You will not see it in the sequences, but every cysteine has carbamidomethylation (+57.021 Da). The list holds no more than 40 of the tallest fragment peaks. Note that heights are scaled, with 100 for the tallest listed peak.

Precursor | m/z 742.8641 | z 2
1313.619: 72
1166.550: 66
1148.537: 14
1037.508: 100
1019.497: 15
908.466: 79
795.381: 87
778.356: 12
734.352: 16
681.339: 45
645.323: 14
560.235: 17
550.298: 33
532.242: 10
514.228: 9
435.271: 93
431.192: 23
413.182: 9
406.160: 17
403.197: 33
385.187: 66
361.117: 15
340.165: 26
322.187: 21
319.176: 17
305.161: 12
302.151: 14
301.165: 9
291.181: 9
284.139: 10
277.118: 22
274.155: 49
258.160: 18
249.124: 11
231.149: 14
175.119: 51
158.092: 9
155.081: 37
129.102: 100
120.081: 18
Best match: [+43.0058]-KFEELNMDLFR (99%)
Monoisotopic mass: 1483.7130 Da
Error: +0.5 ppm
Cleavages seen: 10 of 10
Protein match: Endoplasmic reticulum chaperone BiP (HSPA5, P11021)
Protein's organism: Homo sapiens
Observed mass: 1483.714 Da
Residues the ladder does not order: none
Annotated peaks: y1 = 175.119; y2 = 322.187; y3 = 435.271; y4 = 550.298; y5 = 681.339; y6 = 795.381; y7 = 908.466; y8 = 1037.508; y9 = 1166.550; y10 = 1313.619; b2 = 319.176; y1-NH3 = 158.092; y2-NH3 = 305.161; y6-NH3 = 778.356; y8-H2O = 1019.497; y9-H2O = 1148.537; b2-H2O = 301.165; b2-NH3 = 302.151; b3-NH3 = 431.192; b4-NH3 = 560.235; a2 = 291.181; precursor-NH3++ = 734.352; int. FE-CO = 249.124; int. FE = 277.118; int. NMD = 361.117; int. FEE = 406.160; immonium F = 120.081

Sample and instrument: Taxon: Homo sapiens. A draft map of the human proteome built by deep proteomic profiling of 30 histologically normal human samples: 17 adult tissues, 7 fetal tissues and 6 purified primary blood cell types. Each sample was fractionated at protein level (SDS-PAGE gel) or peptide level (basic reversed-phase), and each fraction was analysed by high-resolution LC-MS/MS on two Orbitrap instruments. Sample details: clinical group: histologically normal; time: adult; material: monocytes; extract: basic reversed-phase peptide fractionation; method: basic reversed-phase fractionation, LTQ Orbitrap Elite; fraction: 24. The data were collected using HCD fragmentation.